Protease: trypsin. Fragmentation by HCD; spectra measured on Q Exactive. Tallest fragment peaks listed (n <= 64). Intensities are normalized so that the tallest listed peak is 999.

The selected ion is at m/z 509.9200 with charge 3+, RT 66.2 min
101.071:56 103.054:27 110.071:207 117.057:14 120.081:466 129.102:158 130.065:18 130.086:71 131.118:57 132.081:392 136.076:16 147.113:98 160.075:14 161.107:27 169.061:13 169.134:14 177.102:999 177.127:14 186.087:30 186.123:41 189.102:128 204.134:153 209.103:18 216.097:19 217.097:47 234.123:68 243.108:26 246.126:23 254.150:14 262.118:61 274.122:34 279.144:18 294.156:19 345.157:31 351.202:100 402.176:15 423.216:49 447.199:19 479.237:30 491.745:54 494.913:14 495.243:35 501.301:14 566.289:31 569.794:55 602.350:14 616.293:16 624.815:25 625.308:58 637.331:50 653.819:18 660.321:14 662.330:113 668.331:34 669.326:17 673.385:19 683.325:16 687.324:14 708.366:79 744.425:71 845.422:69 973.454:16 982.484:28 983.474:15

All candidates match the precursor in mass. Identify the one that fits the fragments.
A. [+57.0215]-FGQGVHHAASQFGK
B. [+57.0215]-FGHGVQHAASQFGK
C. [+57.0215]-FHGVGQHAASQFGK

[+57.0215]-FGQGVHHAASQFGK, choice A.

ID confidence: strong
Annotation:
ion	m/z
imm Q	101.071
imm H	110.071
imm F	120.081
y(1)-H2O	129.102
y(1)-NH3	130.086
y(1)	147.113
a(1)	177.102
int. GQ	186.087
y(2)-H2O	186.123
y(2)	204.134
int. HA	209.103
int. SQ	216.097
a(2)	234.123
int. GQG	243.108
b(2)	262.118
int. GVH	294.156
y(3)	351.202
y(8)++	423.216
b(4)	447.199
y(9)++	491.745
y(5)	566.289
y(11)++	569.794
y(12)-H2O++	624.815
y(12)-NH3++	625.308
y(6)	637.331
y(13)++	662.330
b(6)	683.325
y(7)	708.366
y(8)	845.422
y(9)	982.484